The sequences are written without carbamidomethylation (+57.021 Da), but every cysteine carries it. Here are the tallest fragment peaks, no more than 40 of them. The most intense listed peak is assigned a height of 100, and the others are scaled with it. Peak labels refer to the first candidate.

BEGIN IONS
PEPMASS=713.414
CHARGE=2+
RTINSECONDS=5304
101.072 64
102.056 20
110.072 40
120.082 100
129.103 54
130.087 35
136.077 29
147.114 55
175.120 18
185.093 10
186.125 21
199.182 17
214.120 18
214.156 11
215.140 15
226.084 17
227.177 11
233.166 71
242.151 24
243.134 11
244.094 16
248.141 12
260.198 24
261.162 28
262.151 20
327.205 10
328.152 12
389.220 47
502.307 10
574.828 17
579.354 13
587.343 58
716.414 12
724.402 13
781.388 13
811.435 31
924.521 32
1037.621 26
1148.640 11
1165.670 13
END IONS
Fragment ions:
y1 +K 147.114
y2 +L 260.198
y5 +PTE 587.343
y6 +H 724.402
y7 +S 811.435
y8 +L 924.521
y10 +QL 1165.670
b2 +FL 261.162
b3 +Q 389.220
b4 +L 502.307
y1-H2O 129.103
y1-NH3 130.087
y10-NH3 1148.640
y10-NH3^2 574.828
a2 233.166
int. LL-CO 199.182
int. LQ-CO 214.156
int. EL-CO 215.140
int. LL 227.177
int. LQ 242.151
int. EL 243.134
int. PTE 328.152
immonium Q 101.072
immonium E 102.056
immonium H 110.072
immonium F 120.082
Top candidate: FLQLLSHPTELK (99%)
Chemical formula: C67H108N16O18; Theoretical neutral mass: 1424.8028 Da; Bonds covered: 8 of 11; Measured neutral mass: 1424.813 Da

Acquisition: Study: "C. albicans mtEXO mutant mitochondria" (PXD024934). The sample was sourced from Candida albicans. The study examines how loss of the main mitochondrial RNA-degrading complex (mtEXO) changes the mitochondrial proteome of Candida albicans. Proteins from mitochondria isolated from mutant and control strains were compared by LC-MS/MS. Experimental condition: material: isolated mitochondria; extract: FASP trypsin digest. The proteins had been digested by trypsin. Fragment spectra were generated by HCD and measured on LTQ Orbitrap Elite.